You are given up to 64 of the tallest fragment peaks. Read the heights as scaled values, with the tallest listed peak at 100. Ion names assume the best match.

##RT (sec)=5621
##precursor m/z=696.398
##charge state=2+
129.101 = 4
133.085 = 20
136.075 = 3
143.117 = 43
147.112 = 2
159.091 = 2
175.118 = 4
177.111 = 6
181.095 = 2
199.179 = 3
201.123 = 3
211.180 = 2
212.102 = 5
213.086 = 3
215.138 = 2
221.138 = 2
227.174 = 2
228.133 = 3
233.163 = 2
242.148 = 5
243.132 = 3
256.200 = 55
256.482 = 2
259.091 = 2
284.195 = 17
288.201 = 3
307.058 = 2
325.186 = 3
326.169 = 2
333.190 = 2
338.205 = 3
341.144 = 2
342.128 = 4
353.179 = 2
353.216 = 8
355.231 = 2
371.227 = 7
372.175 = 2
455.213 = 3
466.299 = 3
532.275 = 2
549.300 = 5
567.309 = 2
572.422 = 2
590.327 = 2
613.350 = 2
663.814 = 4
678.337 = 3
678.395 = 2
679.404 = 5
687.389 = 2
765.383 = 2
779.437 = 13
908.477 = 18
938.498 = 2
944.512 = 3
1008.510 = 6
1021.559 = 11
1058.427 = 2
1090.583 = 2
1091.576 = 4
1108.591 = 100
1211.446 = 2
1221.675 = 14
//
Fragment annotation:
175.118: y1
288.201: y2
678.395: y5
779.437: y6
908.477: y7
1021.559: y8
1108.591: y9
1221.675: y10
284.195: b2
371.227: b3
613.350: b5
1090.583: y9-H2O
1091.576: y9-NH3
353.216: b3-H2O
466.299: b4-H2O
143.117: a1
256.200: a2
687.389: parent-H2O++
199.179: LL-CO internal
201.123: IS internal
215.138: LE-CO internal
227.174: LL internal
228.133: NL internal
243.132: LE internal
136.075: immonium Y
Best match: (+57.02)-IISLETYNLLR
Posterior probability: 0.75
Runners-up: something else 0.25
Observed mass: 1390.781 Da

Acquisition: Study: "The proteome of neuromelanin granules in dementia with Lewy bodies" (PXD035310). The biological source of the sample is Homo sapiens. The sample was digested using trypsin. MS/MS on Orbitrap Fusion Lumos, fragmentation by HCD.